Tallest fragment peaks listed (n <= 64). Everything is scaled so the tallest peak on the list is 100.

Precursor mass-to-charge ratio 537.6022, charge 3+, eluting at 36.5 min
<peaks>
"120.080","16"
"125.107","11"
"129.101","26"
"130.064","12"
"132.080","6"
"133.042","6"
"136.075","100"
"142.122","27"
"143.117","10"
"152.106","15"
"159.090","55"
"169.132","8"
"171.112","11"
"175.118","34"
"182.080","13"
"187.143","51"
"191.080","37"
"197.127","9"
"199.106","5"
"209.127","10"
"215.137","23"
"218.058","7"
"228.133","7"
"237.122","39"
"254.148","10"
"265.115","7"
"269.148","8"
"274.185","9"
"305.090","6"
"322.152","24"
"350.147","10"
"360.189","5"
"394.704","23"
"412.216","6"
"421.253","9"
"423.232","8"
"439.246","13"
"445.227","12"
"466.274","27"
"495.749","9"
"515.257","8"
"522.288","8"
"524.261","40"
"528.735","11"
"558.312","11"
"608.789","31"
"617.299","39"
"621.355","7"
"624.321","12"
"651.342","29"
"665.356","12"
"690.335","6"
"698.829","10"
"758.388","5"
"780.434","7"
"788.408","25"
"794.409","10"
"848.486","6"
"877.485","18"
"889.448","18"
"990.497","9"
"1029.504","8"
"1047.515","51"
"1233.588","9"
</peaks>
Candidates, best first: {"LTYWGTTHDLTFR": 0.99}
Modifications: none
Formula: C75H107N19O21
Intensity explained: 61%
Backbone bonds with an ion: 9 of 12
Species: Homo sapiens
Measured neutral mass: 1609.785 Da
Order not fixed by the main ion series: L1-T2, D9-L10, T11-F12
Peak annotations:
| m/z | ion |
|---|---|
| 120.080 | F immonium |
| 136.075 | Y immonium |
| 159.090 | W immonium |
| 175.118 | y1 |
| 187.143 | a2 |
| 197.127 | b2-H2O |
| 215.137 | b2 |
| 237.122 | int(TY-CO) |
| 265.115 | int(TY) |
| 322.152 | int(YW-CO) |
| 350.147 | int(YW) |
| 360.189 | b3-H2O |
| 394.704 | y6^2 |
| 423.232 | y3 |
| 445.227 | y7^2 |
| 495.749 | y8^2 |
| 515.257 | y9-H2O^2 |
| 524.261 | y9^2 |
| 608.789 | y10-NH3^2 |
| 617.299 | y10^2 |
| 651.342 | y5 |
| 698.829 | y11^2 |
| 889.448 | y7 |
| 990.497 | y8 |
| 1029.504 | y9-H2O |
| 1047.515 | y9 |
| 1233.588 | y10 |

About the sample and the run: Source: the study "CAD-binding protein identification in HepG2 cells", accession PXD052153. Species of origin: Homo sapiens. Recorded for this sample: strain: HepG2; material: cell lysate; genotype: stable expression of FLAG-tagged CAD; treatment: pull-down with bait FLAG-CAD; extract: anti-FLAG M2 affinity purification, on-bead tryptic digest. Digest: trypsin. Instrument: Q Exactive (fragmentation by HCD).